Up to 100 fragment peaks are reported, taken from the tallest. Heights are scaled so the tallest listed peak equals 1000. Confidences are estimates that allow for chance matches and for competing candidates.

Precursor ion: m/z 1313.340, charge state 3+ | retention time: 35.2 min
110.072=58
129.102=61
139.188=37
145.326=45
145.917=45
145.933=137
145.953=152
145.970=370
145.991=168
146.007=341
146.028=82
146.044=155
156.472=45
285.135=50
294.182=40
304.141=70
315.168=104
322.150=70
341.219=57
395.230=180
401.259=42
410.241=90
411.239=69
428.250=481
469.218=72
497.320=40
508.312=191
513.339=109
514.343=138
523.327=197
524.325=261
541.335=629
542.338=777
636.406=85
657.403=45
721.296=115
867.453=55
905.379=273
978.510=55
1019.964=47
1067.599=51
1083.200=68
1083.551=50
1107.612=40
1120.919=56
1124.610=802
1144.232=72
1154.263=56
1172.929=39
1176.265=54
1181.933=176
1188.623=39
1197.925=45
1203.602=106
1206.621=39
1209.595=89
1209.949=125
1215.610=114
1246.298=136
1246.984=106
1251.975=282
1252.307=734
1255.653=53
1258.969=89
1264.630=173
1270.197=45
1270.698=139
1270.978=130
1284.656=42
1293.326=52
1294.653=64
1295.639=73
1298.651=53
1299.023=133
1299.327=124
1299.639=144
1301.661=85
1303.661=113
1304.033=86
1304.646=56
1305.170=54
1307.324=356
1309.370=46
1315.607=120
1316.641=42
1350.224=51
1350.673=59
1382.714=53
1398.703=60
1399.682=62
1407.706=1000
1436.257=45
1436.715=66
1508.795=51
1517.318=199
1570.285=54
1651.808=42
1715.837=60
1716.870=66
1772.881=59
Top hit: SPHFTGYDLRPELTPTRVNVSSMLDGPGNYKITFK (0.90)
PTMs: none; Elemental formula: C177H273N47O53S; Share of listed intensity explained: 36%; Backbone bonds with an ion: 12 of 34; Protein's organism: Akkermansia muciniphila; Neutral mass: 3936.998 Da; Stretches of unproven order: S1-P2, T5-D8, L9-R10, P11-D25, P27-N29, F34-K35
Marked peaks:
ion	m/z
b25²⁺	1407.706
y10	1124.610
y33³⁺ iso1	1252.307
prec-H2O³⁺	1307.324
y33³⁺	1251.975
b8	905.379
y27²⁺	1517.318
y4	508.312
y3	395.230
y5	636.406
b4	469.218
b3-H2O	304.141
b3	322.150
y1-H2O	129.102
b31²⁺	1715.837
b25-H2O²⁺	1398.703
imm(H)	110.072
b29²⁺	1570.285
y25²⁺	1382.714
y27-NH3²⁺	1508.795
y9	1067.599
b23-H2O²⁺	1284.656
b30²⁺	1651.808
y2	294.182

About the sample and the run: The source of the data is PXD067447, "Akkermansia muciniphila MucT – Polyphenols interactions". Species sampled: Akkermansia muciniphila ATCC BAA-835. The protease here was trypsin. The measurements used Orbitrap Exploris 480 as the mass spectrometer and HCD for fragmentation.